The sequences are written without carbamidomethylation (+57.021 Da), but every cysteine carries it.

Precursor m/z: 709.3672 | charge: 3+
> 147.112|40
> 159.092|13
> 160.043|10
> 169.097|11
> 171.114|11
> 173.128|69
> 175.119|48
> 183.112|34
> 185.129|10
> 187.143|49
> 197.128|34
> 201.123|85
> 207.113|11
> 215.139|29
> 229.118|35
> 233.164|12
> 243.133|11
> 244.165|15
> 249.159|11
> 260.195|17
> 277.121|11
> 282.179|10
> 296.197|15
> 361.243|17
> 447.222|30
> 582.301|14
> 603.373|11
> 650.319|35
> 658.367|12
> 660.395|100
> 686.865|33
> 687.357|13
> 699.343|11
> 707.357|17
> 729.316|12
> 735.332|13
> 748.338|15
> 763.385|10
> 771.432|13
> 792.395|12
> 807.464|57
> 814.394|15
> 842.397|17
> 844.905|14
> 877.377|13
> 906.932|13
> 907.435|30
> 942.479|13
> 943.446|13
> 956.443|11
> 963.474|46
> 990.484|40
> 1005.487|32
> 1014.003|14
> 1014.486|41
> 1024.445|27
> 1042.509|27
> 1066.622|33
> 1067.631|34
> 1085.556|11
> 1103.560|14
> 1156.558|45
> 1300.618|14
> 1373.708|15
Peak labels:
y1+	147.112
y2+	260.195
y3+	361.243
y5+	603.373
y6+	660.395
y7+	807.464
y13++	792.395
y15++	906.932
y16++	963.474
y17++	1014.003
b2+	201.123
b7+	814.394
b9+	1042.509
b10+	1156.558
b17++	990.484
y17-NH3++	1005.487
b2-H2O+	183.112
b3-H2O+	296.197
a2+	173.128
int. TI-CO	187.143
int. TI-H2O	197.128
int. TI	215.139
int. DI	229.118
int. LE	243.133
int. FGLE	447.222
Peptide call: VTINDRDIDNYFGLETLK
Reliability: 99%
Not ruled out: n/a
Mods: none
Calculated mass: 2125.0691 Da
Error: +5.0 ppm
Backbone bonds with an ion: 13 of 17
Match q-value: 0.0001
Observed mass: 2125.080 Da
Order not fixed by the main ion series: N4-D5, R6-D7, I8-D9, L14-E15

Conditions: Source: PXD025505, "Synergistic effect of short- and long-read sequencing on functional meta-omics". The study compares short-read, long-read and hybrid metagenomic assemblies for gene and protein prediction. For one human fecal sample from a healthy volunteer, metatranscriptomic and metaproteomic data were used to check the metagenome-based protein predictions. The single metaproteomic run is searched against the predicted protein databases. Conditions of this sample: organism: human gut metagenome; material: feces; clinical group: healthy; extract: protein fraction from sequential DNA/RNA/protein extraction, in-gel tryptic digest. The proteins were cleaved with trypsin. Recorded on Q Exactive HF.